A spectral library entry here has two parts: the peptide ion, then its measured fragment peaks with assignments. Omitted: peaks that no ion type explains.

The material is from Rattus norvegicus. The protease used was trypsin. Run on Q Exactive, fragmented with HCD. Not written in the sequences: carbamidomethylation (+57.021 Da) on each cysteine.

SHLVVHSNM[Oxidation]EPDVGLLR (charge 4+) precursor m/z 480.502
158.092[190] y1-17; 175.119[424] y1; 197.104[71] a2; 225.098[647] b2; 271.178[91] y2-17; 288.203[345] y2; 320.170[31] b3-18; 338.182[288] b3; 401.289[145] y3; 428.728[40] b8-18^2;
437.249[90] b4; 437.730[120] b8^2; 441.284[43] y4-17; 458.308[999] y4; 511.247[104] b9^2; 536.321[63] b5; 557.376[245] y5; 575.770[160] b10^2; 672.404[94] y6; 673.385[62] b6;
681.807[51] b12^2; 769.455[89] y7
Conf.: near certain

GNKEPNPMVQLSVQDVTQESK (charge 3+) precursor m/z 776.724
147.113[294] y1; 159.113[125] int(SV-28); 173.129[106] int(LS-28); 187.108[95] int(SV); 201.124[231] int(LS); 212.103[360] int(PN); 214.155[94] int(QL-28); 228.135[281] int(VQ); 229.101[225] int(PM); 234.145[280] y2;
242.150[152] int(QL); 244.093[147] int(QD); 258.109[81] int(QE); 272.173[66] a3; 283.139[102] b3-17; 300.169[120] b3; 328.166[91] int(PMV); 345.177[87] y3-18; 363.190[82] y3; 369.179[150] b7^2;
411.203[122] b4-18; 429.208[280] b4; 434.704[147] b8^2; 456.227[110] int(PMVQ); 491.246[202] y4; 539.265[99] b10-18^2; 592.293[532] y5; 640.307[355] b6; 691.365[292] y6; 806.389[562] y7;
851.383[97] b8-17; 868.400[273] b8; 916.443[155] y8-18; 917.420[328] y8-17; 934.446[792] y8; 950.452[102] b9-17; 967.463[267] b9; 1033.523[475] y9; 1078.497[81] b10-17; 1095.535[270] b10;
1120.547[999] y10; 1233.618[471] y11; 1278.599[94] b12-17; 1344.670[163] y12-17; 1361.677[186] y12
Conf.: near certain

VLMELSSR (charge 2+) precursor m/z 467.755
158.093[50] y1-17; 175.119[409] y1; 185.165[767] a2; 213.160[364] b2; 262.155[43] y2; 332.158[31] y3-17; 349.183[133] y3; 374.175[50] int(LME); 462.269[335] y4; 573.294[66] y5-18;
591.311[342] y5; 722.350[999] y6; 835.439[225] y7
Conf.: near certain